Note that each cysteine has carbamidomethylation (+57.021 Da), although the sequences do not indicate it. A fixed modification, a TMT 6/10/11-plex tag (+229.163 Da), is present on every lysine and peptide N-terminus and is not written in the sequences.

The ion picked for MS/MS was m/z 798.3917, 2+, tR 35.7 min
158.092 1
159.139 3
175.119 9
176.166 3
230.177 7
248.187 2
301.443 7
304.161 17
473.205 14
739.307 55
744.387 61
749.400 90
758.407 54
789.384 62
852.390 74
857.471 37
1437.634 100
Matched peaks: parent-H3PO4++ at 749.400; b4+ at 852.390; parent-H2O++ at 789.384; y6+ at 744.387; b3+ at 739.307; y7+ at 857.471; y2+ at 304.161; b1+ at 473.205; y1+ at 175.119; y1-NH3+ at 158.092
Match: Y[Phospho]HELPTLEER [99%]
Modified residues: phosphorylation on Y1; Formula: C65[13C]4H108N16[15N]O24P; Explained intensity: 71%; Bonds covered: 5 of 9; Protein: Nectin-2 (NECTIN2, Q92692); Order not shown by the fragments: H2-E3, P5-E8

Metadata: Species sampled: Homo sapiens. Sample conditions: material: KRAS G12C lung cancer cell lines; genotype: KRAS G12C; extract: phosphotyrosine peptide enrichment (anti-pY-1000 and IMAC). The proteins had been digested by trypsin. The spectra were recorded on Q Exactive.